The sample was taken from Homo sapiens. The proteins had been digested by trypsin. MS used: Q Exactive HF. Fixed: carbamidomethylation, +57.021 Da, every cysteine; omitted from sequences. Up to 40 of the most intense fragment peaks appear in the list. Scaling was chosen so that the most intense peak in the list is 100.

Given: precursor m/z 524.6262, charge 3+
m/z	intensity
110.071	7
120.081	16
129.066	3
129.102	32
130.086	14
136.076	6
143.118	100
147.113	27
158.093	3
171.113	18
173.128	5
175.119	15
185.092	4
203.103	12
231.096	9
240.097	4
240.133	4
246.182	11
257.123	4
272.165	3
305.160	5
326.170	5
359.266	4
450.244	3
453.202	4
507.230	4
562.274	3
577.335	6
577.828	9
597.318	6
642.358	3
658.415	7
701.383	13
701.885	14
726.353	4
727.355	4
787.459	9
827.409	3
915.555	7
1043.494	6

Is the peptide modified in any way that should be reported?
Negative.

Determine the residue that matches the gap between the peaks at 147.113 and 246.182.
The spacing of 99.069 matches valine (V), whose residue mass is 99.068.

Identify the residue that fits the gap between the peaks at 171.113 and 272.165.
The interval measures 101.052 and matches threonine (T), residue mass 101.048.

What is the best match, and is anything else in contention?
* GITEQQKEGLEIVK, 99%

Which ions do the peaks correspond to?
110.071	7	?
120.081	16	?
129.066	3	?
129.102	32	y1-H2O
130.086	14	y1-NH3
136.076	6	?
143.118	100	a2
147.113	27	y1
158.093	3	?
171.113	18	b2
173.128	5	?
175.119	15	?
185.092	4	?
203.103	12	int. TE-CO
231.096	9	int. TE
240.097	4	?
240.133	4	?
246.182	11	y2
257.123	4	int. QQ
272.165	3	b3
305.160	5	?
326.170	5	?
359.266	4	y3
450.244	3	?
453.202	4	?
507.230	4	?
562.274	3	?
577.335	6	y10-H2O(2+)
577.828	9	y10-NH3(2+)
597.318	6	?
642.358	3	?
658.415	7	y6
701.383	13	y12(2+)
701.885	14	y12(2+)+i
726.353	4	?
727.355	4	?
787.459	9	y7
827.409	3	?
915.555	7	y8
1043.494	6	?

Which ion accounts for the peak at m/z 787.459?
At m/z 787.459 the ion is y7, which denotes the last 7 residues (EGLEIVK), charge 1+.